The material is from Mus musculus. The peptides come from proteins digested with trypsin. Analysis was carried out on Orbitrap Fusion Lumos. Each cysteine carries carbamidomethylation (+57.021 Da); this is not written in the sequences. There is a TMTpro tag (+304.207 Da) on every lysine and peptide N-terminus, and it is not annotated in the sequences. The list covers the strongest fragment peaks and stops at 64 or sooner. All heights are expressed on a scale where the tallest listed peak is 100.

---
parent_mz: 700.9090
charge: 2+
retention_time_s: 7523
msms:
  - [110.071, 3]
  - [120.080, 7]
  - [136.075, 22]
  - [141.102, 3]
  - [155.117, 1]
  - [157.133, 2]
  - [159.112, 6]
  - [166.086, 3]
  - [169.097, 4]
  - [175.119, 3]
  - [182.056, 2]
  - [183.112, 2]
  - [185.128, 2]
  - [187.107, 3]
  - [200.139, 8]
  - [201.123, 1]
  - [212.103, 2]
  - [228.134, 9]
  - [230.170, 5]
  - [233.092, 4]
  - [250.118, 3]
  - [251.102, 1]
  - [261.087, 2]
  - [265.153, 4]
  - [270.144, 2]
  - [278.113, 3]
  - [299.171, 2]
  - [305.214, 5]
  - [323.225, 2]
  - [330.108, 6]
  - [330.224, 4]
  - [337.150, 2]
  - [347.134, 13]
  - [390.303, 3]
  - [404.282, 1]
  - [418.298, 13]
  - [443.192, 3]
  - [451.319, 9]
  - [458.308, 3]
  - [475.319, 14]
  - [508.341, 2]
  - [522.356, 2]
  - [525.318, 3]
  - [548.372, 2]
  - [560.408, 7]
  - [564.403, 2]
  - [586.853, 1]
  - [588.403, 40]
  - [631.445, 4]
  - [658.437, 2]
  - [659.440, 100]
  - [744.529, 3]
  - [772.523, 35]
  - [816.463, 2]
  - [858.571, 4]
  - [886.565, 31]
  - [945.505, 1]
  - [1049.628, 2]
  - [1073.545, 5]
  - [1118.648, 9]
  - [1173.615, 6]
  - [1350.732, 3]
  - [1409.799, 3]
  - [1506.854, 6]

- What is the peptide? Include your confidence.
  - LGLALNYSVF - 99%

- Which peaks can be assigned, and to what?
  F immonium 120.080; Y immonium 136.075; int LA-CO 157.133; int SV-CO 159.112; y_1 166.086; int SV-H2O 169.097; int LA 185.128; int SV 187.107; int LN-CO 200.139; int LN 228.134; int YS-H2O 233.092; int NY-CO 250.118; int YS 251.102; y_2 265.153; int NY 278.113; int ALN 299.171; intact tag 305.214; a_1 390.303; b_1 418.298; b_2 475.319; a_3 560.408; b_3 588.403; a_4 631.445; b_4 659.440; a_5 744.529; b_5 772.523; a_6 858.571; b_6 886.565; b_7 1049.628; b_8-H2O 1118.648

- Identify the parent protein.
  14-3-3 protein gamma (Ywhag, P61982), residues 173 to 182.

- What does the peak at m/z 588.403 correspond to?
  The ion b_3 gives the peak at m/z 588.403; it corresponds to the first 3 residues (LGL), charge 1+.